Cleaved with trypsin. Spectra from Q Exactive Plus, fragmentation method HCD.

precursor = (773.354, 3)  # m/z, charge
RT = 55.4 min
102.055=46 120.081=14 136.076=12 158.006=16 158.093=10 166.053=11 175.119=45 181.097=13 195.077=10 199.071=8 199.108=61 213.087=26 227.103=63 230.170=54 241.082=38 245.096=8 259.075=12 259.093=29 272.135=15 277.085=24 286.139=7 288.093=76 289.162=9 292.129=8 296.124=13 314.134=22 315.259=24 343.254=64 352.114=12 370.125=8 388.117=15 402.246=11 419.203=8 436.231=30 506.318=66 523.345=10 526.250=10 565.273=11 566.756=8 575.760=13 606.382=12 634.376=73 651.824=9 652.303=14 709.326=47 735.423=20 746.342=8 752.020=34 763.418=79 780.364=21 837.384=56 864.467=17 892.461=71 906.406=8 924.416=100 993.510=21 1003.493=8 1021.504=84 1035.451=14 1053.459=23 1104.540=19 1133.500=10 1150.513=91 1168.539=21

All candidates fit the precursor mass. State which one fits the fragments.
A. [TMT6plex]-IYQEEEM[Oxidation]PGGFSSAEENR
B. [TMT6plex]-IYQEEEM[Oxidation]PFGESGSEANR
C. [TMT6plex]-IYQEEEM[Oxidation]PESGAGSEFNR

C, namely [TMT6plex]-IYQEEEM[Oxidation]PESGAGSEFNR.

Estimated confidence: 99%
Marked peaks:
- immonium E, 102.055
- immonium F, 120.081
- immonium Y, 136.076
- y1-17, 158.093
- y1, 175.119
- int PE-28, 199.108
- int PE, 227.103
- cleaved tag, 230.170
- int EE-18, 241.082
- int M[Oxidation]P, 245.096
- int EM[Oxidation]-18, 259.075
- int EE, 259.093
- y2-17, 272.135
- int EM[Oxidation], 277.085
- y2, 289.162
- int YQ, 292.129
- int PES-18, 296.124
- int PES, 314.134
- a1, 315.259
- b1, 343.254
- y3, 436.231
- b2, 506.318
- y4, 565.273
- y11-18^2, 566.756
- y11^2, 575.760
- a3, 606.382
- b3, 634.376
- y5, 652.303
- y6, 709.326
- a4, 735.423
- p-64^3, 752.020
- b4, 763.418
- y7, 780.364
- y8, 837.384
- a5, 864.467
- b5, 892.461
- y9-18, 906.406
- y9, 924.416
- a6, 993.510
- b6-18, 1003.493
- b6, 1021.504
- y10-18, 1035.451
- y10, 1053.459
- b7-64, 1104.540
- y11, 1150.513
- b7, 1168.539